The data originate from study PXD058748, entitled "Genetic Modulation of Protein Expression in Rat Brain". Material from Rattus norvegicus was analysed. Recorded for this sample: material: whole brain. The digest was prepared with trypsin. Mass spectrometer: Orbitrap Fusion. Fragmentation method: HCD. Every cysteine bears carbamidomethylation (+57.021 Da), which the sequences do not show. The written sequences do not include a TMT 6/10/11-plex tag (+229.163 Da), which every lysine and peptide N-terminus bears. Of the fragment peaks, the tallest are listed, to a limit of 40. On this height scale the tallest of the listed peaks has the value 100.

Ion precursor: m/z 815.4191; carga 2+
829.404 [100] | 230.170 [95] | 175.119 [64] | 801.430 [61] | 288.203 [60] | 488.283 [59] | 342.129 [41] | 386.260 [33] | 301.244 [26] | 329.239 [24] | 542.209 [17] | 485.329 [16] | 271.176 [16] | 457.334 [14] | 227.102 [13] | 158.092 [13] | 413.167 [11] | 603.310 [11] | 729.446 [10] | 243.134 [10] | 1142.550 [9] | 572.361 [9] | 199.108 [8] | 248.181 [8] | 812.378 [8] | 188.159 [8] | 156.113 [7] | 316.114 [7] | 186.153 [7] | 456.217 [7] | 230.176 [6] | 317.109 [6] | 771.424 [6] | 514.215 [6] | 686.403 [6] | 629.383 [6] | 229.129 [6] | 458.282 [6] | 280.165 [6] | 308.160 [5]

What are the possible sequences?
VGVSGGDPEDAEIR
Reliability: very high, 99%
Competing matches: none found

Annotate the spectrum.
m/z 158.092: y1-NH3+
m/z 175.119: y1+
m/z 199.108: int PE-CO
m/z 227.102: int PE
m/z 230.170: intact tag
m/z 243.134: int EI
m/z 271.176: y2-NH3+
m/z 288.203: y2+
m/z 301.244: a1+
m/z 316.114: int EDA
m/z 317.109: int SGGD
m/z 329.239: b1+
m/z 342.129: int DPE
m/z 386.260: b2+
m/z 413.167: int PEDA
m/z 457.334: a3+
m/z 485.329: b3+
m/z 488.283: y4+
m/z 542.209: int PEDAE
m/z 572.361: b4+
m/z 603.310: y5+
m/z 629.383: b5+
m/z 686.403: b6+
m/z 801.430: b7+
m/z 812.378: y7-NH3+
m/z 829.404: y7+
m/z 1142.550: b10+

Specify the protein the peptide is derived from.
alpha-1,2-Mannosidase (Man1a2, D3ZR49), residues 165 to 178.